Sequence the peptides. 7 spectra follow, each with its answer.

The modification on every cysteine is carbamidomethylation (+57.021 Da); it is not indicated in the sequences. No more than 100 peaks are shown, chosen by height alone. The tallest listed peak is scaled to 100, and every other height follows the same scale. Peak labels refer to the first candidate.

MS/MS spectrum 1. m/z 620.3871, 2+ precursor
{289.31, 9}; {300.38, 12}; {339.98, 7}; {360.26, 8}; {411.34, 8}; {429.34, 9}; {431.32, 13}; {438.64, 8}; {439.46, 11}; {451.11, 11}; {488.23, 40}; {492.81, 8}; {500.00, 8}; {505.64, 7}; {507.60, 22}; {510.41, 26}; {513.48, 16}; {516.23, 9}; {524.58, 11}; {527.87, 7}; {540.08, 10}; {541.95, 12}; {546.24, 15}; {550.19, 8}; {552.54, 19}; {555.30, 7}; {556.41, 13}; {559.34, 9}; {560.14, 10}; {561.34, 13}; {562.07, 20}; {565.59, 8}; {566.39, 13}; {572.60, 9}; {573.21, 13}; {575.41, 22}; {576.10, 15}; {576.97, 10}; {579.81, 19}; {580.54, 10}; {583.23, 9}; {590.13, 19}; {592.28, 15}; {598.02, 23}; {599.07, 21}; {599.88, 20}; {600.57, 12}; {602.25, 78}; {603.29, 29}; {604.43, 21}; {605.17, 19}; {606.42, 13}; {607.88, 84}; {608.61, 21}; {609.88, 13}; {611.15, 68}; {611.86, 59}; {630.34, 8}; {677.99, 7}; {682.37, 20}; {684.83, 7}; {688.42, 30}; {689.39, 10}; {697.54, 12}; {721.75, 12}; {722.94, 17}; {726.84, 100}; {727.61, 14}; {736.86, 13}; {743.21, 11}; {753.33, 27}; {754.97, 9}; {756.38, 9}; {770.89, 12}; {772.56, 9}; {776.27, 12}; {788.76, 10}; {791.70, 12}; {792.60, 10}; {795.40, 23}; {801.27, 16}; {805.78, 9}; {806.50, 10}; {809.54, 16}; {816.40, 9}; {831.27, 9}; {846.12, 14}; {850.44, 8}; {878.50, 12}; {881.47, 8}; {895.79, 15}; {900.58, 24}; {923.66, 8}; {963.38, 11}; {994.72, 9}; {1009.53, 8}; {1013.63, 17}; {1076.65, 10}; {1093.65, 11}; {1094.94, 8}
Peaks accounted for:
y4	431.32
y7	688.42
y9	900.58
y10	1013.63
b4	439.46
b5	552.54
b8	809.54
b9	923.66
b10	994.72
b11	1093.65
b11-NH3	1076.65
a4	411.34
precursor-H2O²⁺	611.15
y7 M+1	689.39
Candidate sequences:
1. LIIVLAGENAVK: 0.99
PTMs: none
Precursor error: -0.1 ppm
Explained intensity: 15%
Protein's organism: Ceratopteris richardii

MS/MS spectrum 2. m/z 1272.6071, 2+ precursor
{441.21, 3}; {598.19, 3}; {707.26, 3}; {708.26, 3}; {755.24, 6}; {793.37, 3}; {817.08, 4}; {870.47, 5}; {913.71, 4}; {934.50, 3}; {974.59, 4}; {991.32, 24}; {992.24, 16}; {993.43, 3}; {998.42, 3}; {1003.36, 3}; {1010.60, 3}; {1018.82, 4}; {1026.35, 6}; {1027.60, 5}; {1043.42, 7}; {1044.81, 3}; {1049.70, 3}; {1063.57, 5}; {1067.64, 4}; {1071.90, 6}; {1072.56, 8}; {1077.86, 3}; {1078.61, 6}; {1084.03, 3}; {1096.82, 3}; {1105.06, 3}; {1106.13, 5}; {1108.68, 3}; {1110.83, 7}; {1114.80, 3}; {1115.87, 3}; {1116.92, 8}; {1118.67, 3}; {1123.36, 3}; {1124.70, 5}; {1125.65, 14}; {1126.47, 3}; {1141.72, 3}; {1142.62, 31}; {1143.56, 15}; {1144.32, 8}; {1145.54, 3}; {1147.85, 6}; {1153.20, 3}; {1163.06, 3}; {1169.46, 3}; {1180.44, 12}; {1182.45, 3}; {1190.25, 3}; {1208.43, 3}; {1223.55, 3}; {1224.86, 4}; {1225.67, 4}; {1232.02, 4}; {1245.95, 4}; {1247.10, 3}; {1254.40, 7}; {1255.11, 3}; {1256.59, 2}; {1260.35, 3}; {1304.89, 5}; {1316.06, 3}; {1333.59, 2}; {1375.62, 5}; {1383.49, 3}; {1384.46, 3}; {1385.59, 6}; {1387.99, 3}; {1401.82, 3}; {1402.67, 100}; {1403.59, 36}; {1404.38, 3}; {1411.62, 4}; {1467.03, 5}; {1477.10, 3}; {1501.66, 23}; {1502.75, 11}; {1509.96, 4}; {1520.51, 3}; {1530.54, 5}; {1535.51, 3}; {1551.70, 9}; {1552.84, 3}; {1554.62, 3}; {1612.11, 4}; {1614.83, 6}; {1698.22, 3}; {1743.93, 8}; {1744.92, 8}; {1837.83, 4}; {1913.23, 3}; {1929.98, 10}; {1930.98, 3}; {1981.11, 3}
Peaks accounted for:
y6	707.26
y8	934.50
y9	1063.57
y13	1402.67
y14	1501.66
y15	1614.83
y16	1743.93
y17	1929.98
y22²⁺	1180.44
b10	1043.42
b11	1142.62
b18	1837.83
y13-NH3	1385.59
b7-NH3	598.19
b10-NH3	1026.35
b11-H2O	1124.70
b11-NH3	1125.65
b11-NH3 M+1	1126.47
b11 M+1	1143.56
y13 M+1	1403.59
y14 M+1	1502.75
y16 M+1	1744.92
y17 M+1	1930.98
Candidate sequences:
1. ANSDGAVWEIVPAGNENIDMTNVK: 0.90
PTMs: none
Precursor error: +1.3 ppm
Explained intensity: 49%
Protein's organism: Ceratopteris richardii

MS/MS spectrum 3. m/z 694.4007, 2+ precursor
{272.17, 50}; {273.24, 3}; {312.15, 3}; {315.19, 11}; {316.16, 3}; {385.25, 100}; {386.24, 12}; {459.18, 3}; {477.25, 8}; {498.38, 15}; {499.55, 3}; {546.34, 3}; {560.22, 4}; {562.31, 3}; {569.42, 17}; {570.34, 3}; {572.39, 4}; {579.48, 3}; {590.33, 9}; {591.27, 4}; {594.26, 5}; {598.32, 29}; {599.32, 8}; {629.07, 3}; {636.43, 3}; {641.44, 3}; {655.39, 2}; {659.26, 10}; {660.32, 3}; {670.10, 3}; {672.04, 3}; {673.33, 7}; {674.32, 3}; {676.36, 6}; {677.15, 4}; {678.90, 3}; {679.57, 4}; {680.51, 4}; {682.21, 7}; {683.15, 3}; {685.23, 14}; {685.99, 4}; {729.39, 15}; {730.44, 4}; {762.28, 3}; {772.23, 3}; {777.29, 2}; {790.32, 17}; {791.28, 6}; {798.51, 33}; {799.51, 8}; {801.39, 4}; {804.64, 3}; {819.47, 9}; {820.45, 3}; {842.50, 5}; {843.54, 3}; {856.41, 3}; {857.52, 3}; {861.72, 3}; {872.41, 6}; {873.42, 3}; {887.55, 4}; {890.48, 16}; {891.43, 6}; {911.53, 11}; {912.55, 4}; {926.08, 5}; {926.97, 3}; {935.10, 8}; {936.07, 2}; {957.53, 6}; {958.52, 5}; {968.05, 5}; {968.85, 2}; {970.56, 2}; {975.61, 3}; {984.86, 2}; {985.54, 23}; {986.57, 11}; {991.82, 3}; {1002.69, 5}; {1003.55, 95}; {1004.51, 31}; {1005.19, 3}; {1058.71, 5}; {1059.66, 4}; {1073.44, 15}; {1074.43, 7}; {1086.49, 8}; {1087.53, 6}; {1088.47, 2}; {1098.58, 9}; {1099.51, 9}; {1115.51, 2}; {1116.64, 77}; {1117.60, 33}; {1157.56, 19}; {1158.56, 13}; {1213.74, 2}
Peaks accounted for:
y2	272.17
y3	385.25
y4	498.38
y5	569.42
y7	798.51
y8	911.53
y9	1058.71
b4	477.25
b5	590.33
b7	819.47
b8	890.48
b9	1003.55
b10	1116.64
b11	1213.74
b3-H2O	312.15
b4-H2O	459.18
b5-H2O	572.39
b6-H2O	673.33
b7-H2O	801.39
b8-H2O	872.41
b9-H2O	985.54
b10-H2O	1098.58
a5	562.31
precursor-H2O²⁺	685.23
y3 M+1	386.24
y4 M+1	499.55
y5 M+1	570.34
b5 M+1	591.27
b6-H2O M+1	674.32
y7 M+1	799.51
b7 M+1	820.45
b8 M+1	891.43
y8 M+1	912.55
b9 M+1	1004.51
y9 M+1	1059.66
b10 M+1	1117.60
Candidate sequences:
1. ISEFITQAILPR: 0.99
PTMs: none
Precursor error: -0.2 ppm
Explained intensity: 64%
Protein's organism: Ceratopteris richardii

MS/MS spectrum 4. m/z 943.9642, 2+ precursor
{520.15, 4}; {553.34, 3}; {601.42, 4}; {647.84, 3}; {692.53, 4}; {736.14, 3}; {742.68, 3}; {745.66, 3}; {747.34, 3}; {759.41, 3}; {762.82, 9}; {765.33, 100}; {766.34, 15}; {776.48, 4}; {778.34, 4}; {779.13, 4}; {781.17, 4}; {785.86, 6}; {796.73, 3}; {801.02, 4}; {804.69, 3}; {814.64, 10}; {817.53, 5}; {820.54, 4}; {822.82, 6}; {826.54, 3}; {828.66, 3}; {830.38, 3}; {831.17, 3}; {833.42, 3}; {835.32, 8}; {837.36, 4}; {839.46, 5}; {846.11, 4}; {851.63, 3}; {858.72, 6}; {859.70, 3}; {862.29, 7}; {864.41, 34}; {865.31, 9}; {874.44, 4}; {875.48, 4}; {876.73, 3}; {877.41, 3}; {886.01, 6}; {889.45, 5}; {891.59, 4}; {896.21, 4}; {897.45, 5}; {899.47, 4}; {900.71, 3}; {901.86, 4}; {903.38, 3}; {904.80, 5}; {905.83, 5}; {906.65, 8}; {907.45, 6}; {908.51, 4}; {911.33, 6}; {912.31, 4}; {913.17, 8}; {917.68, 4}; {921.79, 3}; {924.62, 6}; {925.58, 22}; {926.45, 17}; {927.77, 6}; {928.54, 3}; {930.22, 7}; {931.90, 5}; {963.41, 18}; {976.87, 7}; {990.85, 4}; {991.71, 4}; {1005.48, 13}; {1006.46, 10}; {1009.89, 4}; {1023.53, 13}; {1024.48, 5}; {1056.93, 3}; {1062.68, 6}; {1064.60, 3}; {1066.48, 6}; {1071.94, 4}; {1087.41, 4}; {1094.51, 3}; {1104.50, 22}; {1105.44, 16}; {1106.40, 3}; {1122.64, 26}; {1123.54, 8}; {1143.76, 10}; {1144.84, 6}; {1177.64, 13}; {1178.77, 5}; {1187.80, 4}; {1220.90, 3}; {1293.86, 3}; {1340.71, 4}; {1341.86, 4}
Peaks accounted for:
y4	553.34
y6	765.33
y7	864.41
y8	963.41
y10	1177.64
y11	1340.71
b9	1023.53
b10	1122.64
y6-H2O	747.34
b9-H2O	1005.48
b10-H2O	1104.50
y6 M+1	766.34
y7 M+1	865.31
b9 M+1	1024.48
b10-H2O M+1	1105.44
b10 M+1	1123.54
y10 M+1	1178.77
Candidate sequences:
1. ATINFYDVVVPDDQYK: 0.99
PTMs: none
Precursor error: +2.1 ppm
Explained intensity: 43%
Protein's organism: Ceratopteris richardii

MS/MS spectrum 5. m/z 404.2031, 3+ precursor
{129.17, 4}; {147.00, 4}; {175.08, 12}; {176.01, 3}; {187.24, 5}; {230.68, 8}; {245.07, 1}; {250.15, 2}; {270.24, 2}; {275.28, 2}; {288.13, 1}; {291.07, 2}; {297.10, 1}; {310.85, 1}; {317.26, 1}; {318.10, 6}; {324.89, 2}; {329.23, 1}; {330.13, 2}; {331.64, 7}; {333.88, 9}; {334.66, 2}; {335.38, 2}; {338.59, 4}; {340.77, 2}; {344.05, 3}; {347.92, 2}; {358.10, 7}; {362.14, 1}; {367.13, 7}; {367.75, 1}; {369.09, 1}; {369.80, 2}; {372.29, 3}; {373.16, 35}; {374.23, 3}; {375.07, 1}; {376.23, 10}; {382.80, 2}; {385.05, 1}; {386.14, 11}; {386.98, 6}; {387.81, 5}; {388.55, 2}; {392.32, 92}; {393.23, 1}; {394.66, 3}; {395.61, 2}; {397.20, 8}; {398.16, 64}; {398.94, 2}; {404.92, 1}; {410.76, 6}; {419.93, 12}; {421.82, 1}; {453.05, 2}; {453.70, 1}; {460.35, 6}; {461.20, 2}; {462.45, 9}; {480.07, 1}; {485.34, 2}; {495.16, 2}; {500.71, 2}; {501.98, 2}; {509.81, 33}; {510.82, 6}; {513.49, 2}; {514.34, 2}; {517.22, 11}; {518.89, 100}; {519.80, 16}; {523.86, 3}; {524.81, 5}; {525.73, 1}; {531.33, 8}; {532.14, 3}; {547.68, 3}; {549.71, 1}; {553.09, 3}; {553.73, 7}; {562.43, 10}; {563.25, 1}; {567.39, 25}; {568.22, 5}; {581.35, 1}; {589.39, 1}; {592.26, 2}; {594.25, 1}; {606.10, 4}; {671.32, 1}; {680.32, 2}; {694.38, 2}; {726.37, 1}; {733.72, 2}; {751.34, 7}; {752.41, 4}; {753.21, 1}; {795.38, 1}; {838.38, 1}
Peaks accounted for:
y3	373.16
y4	460.35
y5	517.22
y8²⁺	462.45
y9²⁺	518.89
y10²⁺	562.43
b2	175.08
b5	531.33
b7	751.34
b7²⁺	376.23
b8²⁺	419.93
y9-H2O²⁺	509.81
y3 M+1	374.23
y4 M+1	461.20
b5 M+1	532.14
b7 M+1	752.41
Candidate sequences:
1. SSIKDYGSPEK: 0.99
PTMs: none
Precursor error: -0.2 ppm
Explained intensity: 38%

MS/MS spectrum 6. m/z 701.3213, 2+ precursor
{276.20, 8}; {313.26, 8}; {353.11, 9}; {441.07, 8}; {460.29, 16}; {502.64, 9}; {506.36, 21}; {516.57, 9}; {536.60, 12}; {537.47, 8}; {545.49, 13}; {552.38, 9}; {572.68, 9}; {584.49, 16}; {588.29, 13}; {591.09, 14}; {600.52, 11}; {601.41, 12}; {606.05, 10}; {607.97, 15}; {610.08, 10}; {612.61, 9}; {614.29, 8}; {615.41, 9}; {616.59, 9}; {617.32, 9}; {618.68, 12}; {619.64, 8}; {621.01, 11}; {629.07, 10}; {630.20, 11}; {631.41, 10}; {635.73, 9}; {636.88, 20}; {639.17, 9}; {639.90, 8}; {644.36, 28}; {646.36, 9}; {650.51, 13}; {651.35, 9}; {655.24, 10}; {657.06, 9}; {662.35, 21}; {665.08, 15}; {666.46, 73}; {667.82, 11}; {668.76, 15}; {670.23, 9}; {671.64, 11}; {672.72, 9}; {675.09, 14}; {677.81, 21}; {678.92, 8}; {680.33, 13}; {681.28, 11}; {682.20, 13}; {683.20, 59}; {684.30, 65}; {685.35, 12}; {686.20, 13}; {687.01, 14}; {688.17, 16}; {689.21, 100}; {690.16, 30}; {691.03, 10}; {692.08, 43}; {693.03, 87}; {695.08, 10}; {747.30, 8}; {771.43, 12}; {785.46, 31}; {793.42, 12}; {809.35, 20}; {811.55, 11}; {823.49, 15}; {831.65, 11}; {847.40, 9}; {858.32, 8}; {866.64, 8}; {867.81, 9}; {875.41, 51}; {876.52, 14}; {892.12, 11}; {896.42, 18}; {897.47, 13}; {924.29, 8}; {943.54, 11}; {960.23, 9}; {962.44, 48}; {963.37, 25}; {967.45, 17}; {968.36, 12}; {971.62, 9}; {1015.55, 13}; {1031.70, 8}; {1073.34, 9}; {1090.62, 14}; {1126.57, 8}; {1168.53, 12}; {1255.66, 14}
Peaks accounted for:
y2	276.20
y4	460.29
y6	662.35
y7	809.35
y8	896.42
y9	967.45
b5	506.36
b11	1126.57
y6-H2O	644.36
precursor-H2O²⁺	692.08
y8 M+1	897.47
y9 M+1	968.36
Candidate sequences:
1. SFAEASM(+15.99)AMALEK: 0.99
PTMs: oxidation on M7
Precursor error: -2.5 ppm
Explained intensity: 14%
Protein's organism: Ceratopteris richardii

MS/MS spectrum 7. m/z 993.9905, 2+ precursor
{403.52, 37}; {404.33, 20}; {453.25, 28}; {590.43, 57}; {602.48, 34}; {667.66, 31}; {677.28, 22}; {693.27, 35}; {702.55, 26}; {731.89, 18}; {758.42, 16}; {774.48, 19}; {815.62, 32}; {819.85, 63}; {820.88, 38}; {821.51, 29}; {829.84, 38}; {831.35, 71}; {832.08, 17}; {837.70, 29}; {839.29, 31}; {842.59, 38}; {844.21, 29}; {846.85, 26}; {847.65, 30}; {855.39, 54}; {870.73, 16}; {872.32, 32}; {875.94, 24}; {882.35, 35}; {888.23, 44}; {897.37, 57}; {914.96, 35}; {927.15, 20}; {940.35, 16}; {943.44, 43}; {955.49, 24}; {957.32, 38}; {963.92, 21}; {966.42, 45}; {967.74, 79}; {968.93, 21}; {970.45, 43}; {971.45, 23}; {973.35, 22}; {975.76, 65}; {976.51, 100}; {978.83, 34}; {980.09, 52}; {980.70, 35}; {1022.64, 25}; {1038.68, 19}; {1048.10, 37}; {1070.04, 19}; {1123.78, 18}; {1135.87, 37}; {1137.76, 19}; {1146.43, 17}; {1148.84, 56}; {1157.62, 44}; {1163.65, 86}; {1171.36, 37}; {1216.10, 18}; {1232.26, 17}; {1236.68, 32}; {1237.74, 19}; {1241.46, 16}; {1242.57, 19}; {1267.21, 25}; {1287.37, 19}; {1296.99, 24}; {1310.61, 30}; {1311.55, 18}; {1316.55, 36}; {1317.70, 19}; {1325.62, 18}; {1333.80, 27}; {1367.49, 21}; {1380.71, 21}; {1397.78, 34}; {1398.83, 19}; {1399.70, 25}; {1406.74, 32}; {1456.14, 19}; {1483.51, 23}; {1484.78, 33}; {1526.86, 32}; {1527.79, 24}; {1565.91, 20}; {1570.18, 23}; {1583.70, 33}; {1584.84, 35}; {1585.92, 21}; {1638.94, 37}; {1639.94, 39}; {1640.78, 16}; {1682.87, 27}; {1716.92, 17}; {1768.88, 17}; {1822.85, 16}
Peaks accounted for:
y6	602.48
y11	1163.65
y12	1310.61
y13	1397.78
y14	1526.86
y15	1639.94
y16	1768.88
b5	590.43
b6	677.28
b13	1484.78
b14	1583.70
y13-NH3	1380.71
b14-H2O	1565.91
b17-H2O or y17-NH3	1822.85
y12 M+1	1311.55
y13 M+1	1398.83
y14 M+1	1527.79
b14 M+1	1584.84
y15 M+1	1640.78
Candidate sequences:
1. M(+15.99)AELESM(+15.99)GLEYVVVSIGK: 0.99
PTMs: oxidation on M1 and oxidation on M7
Precursor error: -1.3 ppm
Explained intensity: 19%
Protein's organism: Ceratopteris richardii

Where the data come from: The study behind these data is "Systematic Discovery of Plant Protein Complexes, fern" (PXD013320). Biological source: Ceratopteris richardii. Cleaved with trypsin. The measurements were made on Orbitrap Fusion. Fragments were measured at unit resolution, so match them within 0.5 m/z.